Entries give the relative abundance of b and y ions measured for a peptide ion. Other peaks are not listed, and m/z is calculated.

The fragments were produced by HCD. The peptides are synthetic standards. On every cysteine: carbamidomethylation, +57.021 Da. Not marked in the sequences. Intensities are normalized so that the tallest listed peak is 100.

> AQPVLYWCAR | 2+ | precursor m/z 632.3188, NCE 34
[
175.119		39 y1
200.103		24 b2
246.156		4 y2
297.156		3 b3
406.187		4 y3
532.771		5 y8(2+)
592.266		15 y4
755.329		36 y5
868.413		63 y6
967.482		19 y7
1064.535		100 y8
]

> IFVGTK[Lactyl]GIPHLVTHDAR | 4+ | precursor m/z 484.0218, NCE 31
[
175.119		43 y1
246.156		43 y2
261.160		76 b2
300.148		7 y5(2+)
349.189		7 y9(3+)
359.710		3 b6(2+)
360.228		8 b3
361.183		8 y3
406.225		14 y7(2+)
472.597		2 y12(3+)
474.754		36 y8(2+)
498.242		7 y4
506.279		14 y13(3+)
523.281		91 y9(2+)
525.286		100 y14(3+)
599.290		7 y5
608.333		3 y11(2+)
698.358		14 y6
708.391		29 y12(2+)
718.419		6 b13(2+)
758.915		2 y13(2+)
787.426		28 y14(2+)
811.442		21 y7
844.462		2 b15(2+)
1045.554		50 y9
]

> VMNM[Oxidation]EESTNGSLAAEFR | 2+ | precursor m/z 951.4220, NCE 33
[
175.119		18 y1
231.116		15 b2
322.187		47 y2
345.159		28 b3
451.230		23 y3
492.194		9 b4
522.267		33 y4
593.304		38 y5
621.237		4 b5
706.388		18 y6
750.280		4 b6
793.420		18 y7
850.442		52 y8
964.485		51 y9
1065.532		48 y10
1152.564		100 y11
1281.607		70 y12
1410.650		49 y13
1557.685		6 y14
1671.728		4 y15
]

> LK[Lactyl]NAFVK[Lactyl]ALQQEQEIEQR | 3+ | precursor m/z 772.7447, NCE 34
[
175.119		53 y1
303.178		63 y2
314.207		34 b2
428.250		22 b3
432.220		76 y3
473.274		28 b7(2+)
499.287		28 b4
508.792		8 b8(2+)
545.304		47 y4
646.356		34 b5
674.347		36 y5
686.347		4 y11(2+)
745.424		57 b6
802.405		62 y6
931.448		79 y7
945.540		17 b7
1016.578		22 b8
1059.506		100 y8
1129.662		5 b9
1187.565		71 y9
1300.649		38 y10
1371.686		29 y11
1571.802		5 y12
1670.871		2 y13
]

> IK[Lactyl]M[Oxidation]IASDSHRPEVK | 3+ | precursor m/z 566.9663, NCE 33
[
147.113		33 y1
246.181		45 y2
314.207		80 b2
383.222		5 y6(2+)
426.738		39 y7(2+)
461.243		23 b3
472.277		26 y4
484.251		7 y8(2+)
527.767		19 y9(2+)
563.286		57 y10(2+)
574.327		4 b4
619.828		66 y11(2+)
628.378		14 y5
693.346		100 y12(2+)
727.359		12 b12(2+)
765.437		12 y6
793.404		55 y13(2+)
852.469		28 y7
967.496		13 y8
1054.528		39 y9
1125.565		50 y10
1238.649		15 y11
]

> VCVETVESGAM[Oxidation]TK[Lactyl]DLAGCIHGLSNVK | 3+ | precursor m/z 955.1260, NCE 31
[
147.113		49 y1
246.181		14 y2
360.224		28 y3
434.256		7 y8(2+)
447.256		48 y4
488.217		8 b4
542.782		12 y10(2+)
560.340		34 y5
617.362		100 y6
740.837		12 b13(2+)
754.421		76 y7
817.376		2 b7
842.938		4 y15(2+)
867.505		9 y8
918.921		12 b17(2+)
951.974		25 y17(2+)
961.430		4 b9
980.485		14 y18(2+)
1024.001		9 y19(2+)
1055.479		4 b19(2+)
1084.557		52 y10
1138.057		10 y21(2+)
1252.577		4 b23(2+)
1480.666		8 b13
1959.963		7 y18
]

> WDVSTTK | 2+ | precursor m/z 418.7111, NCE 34
[
147.113		58 y1
248.160		65 y2
268.158		4 y5(2+)
302.114		15 b2
349.208		35 y3
436.240		68 y4
535.309		54 y5
650.336		100 y6
]

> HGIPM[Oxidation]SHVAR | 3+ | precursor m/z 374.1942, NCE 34
[
175.119		59 y1
195.088		62 b2
241.645		19 y4(2+)
246.156		31 y2
285.161		11 y5(2+)
308.172		100 b3
345.224		69 y3
405.224		5 b4
407.205		25 y7(2+)
482.283		29 y4
569.315		50 y5
716.351		10 y6
]

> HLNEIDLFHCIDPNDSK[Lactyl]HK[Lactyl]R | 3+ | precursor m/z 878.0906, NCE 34
[
175.119		47 y1
251.150		51 b2
365.193		7 b3
375.235		12 y2
494.236		11 b4
560.283		27 b9(2+)
563.286		15 y8(2+)
722.347		14 b6
799.442		30 y5
835.431		9 b7
982.499		30 b8
1060.989		9 b17(2+)
1125.565		100 y8
1240.592		26 y9
1353.676		18 y10
]

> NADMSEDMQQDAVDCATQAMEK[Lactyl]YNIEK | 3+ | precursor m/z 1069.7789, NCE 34
[
147.113		32 y1
186.087		100 b2
276.155		46 y2
301.114		64 b3
389.239		22 y3
432.155		29 b4
503.282		81 y4
519.187		26 b5
666.346		94 y5
763.256		39 b7
866.462		66 y6
894.297		19 b8
995.504		67 y7
1126.545		78 y8
1197.582		89 y9
1325.641		20 y10
1426.688		21 y11
]

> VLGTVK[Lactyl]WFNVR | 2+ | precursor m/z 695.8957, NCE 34
[
175.119		19 y1
213.160		23 b2
270.181		9 b3
274.187		4 y2
361.193		1 y5(2+)
371.229		6 b4
388.230		10 y3
461.251		6 y6(2+)
510.785		2 y7(2+)
535.299		29 y4
589.819		3 y9(2+)
721.378		63 y5
921.494		72 y6
1020.562		33 y7
1121.610		15 y8
1178.632		100 y9
1291.716		8 y10
]

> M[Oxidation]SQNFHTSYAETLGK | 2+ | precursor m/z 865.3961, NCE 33
[
147.113		40 y1
204.134		100 y2
235.075		14 b2
317.218		37 y3
363.133		13 b3
418.266		31 y4
477.176		11 b4
592.245		31 b10(2+)
618.346		9 y6
624.245		12 b5
656.767		13 b11(2+)
761.304		15 b6
781.409		15 y7
791.878		14 y14(2+)
868.441		30 y8
969.489		44 y9
1106.548		49 y10
1253.616		19 y11
1312.526		15 b11
1367.659		21 y12
]